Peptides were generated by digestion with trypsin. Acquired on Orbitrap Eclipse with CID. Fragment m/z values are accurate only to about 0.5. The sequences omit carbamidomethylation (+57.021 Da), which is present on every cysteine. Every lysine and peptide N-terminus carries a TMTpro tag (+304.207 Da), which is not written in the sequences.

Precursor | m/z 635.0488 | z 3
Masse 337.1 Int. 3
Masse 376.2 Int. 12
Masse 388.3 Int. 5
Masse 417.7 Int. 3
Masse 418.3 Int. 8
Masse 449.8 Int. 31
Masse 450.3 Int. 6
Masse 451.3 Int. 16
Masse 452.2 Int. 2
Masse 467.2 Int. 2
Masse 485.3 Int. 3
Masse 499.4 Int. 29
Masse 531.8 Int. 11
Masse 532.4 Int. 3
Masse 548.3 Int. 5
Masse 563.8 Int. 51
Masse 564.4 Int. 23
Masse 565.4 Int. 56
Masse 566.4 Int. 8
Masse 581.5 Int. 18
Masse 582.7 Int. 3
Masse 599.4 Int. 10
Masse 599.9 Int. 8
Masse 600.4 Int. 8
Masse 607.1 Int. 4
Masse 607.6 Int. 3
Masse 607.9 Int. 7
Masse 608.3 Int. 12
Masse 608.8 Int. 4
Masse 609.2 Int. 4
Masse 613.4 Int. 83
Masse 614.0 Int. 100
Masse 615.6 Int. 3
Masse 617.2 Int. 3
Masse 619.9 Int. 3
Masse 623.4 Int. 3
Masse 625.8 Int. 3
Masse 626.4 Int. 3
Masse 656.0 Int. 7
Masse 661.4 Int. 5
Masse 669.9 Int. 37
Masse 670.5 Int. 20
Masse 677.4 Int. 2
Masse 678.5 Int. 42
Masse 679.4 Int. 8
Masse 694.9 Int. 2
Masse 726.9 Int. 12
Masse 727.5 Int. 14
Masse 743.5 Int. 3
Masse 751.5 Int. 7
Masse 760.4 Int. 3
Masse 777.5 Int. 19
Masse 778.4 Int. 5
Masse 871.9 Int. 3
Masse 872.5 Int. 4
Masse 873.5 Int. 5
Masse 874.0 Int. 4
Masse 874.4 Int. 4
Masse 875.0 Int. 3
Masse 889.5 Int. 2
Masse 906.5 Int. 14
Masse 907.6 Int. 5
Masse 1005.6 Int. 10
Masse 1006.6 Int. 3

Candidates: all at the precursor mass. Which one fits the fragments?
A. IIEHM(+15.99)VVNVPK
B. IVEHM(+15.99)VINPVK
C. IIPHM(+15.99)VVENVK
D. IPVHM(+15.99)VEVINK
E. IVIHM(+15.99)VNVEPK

D, IPVHM(+15.99)VEVINK. How many b and y ions does each candidate match? 7 for A, 6 for B, 7 for C, 18 for D and 10 for E.

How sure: 0.99
Matched peaks:
- y1 +K, 451.3
- y2 +N, 565.4
- y3 +I, 678.5
- y4 +V, 777.5
- y5 +E, 906.5
- y6 +V, 1005.6
- y9(2+) +VHM(+15.99), 694.9
- y10(2+) +P, 743.5
- b1 +I, 418.3
- b4 +PVH, 751.5
- b4(2+), 376.2
- b5(2+) +M(+15.99), 449.8
- b6(2+) +V, 499.4
- b7(2+) +E, 563.8
- b8(2+) +V, 613.4
- b9(2+) +I, 669.9
- b10(2+) +N, 726.9
- y2-NH3, 548.3
- y4-NH3, 760.4
- y1 M+1, 452.2
- y2 M+1, 566.4
- y3 M+1, 679.4
- y4 M+1, 778.4
- y5 M+1, 907.6
- y6 M+1, 1006.6